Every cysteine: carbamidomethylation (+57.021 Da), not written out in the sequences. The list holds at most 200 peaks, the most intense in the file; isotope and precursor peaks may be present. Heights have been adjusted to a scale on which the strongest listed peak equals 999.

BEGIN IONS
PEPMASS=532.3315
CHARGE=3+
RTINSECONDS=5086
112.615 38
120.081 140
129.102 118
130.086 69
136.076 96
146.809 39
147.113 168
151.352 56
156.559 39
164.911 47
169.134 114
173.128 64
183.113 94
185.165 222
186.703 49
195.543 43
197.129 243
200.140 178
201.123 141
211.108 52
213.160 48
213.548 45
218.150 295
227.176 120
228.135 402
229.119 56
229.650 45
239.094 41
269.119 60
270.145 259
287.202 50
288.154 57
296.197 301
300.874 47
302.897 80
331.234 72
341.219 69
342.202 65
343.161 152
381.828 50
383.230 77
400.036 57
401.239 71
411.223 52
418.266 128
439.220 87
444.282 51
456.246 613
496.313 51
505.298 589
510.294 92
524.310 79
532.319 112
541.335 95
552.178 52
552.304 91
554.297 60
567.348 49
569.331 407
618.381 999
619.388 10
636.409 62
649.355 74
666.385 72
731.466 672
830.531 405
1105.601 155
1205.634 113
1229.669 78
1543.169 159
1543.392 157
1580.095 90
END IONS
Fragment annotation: {"618.381": "y6", "731.466": "y7", "456.246": "b4", "505.298": "y5", "569.331": "b5", "830.531": "y8", "228.135": "b2", "296.197": "int(PVV)", "218.150": "y2", "270.145": "int(LSS-H2O)", "197.129": "int(PV)", "185.165": "int(VI-CO)", "200.140": "a2", "147.113": "y1", "343.161": "int(NID)", "201.123": "y2-NH3", "418.266": "y4", "227.176": "int(IL)", "129.102": "y1-H2O", "169.134": "int(PV-CO)", "541.335": "a5", "552.304": "b5-NH3", "439.220": "b4-NH3", "649.355": "b6-NH3", "666.385": "b6", "331.234": "y3", "401.239": "y4-NH3", "130.086": "y1-NH3", "341.219": "b3", "342.202": "int(IDI)", "288.154": "int(LSS)", "229.119": "int(ID)", "211.108": "b2-NH3", "213.160": "int(VI)", "619.388": "y6 isotope"}
Putative IDs: {"LNIDIPVVILSSIAK": "confident"}
Calculated mass: 1593.9705 Da; Mass error: +1.3 ppm; Share of listed intensity explained: 74%; Cleavages seen: 13 of 14; Protein: Protein-glutamate methylesterase/protein-glutamine glutaminase (cheB, A0A0B7GRT4); Precursor neutral mass: 1593.973 Da

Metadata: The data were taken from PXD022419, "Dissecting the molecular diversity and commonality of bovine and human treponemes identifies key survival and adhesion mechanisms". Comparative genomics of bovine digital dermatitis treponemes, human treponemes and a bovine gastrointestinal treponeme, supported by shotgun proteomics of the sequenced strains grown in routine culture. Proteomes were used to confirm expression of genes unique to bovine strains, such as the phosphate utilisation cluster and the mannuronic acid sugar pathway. Experimental condition: organism: Treponema phagedenis; material: cell pellet. Proteins were subjected to digestion with trypsin. MS instrument: Q Exactive.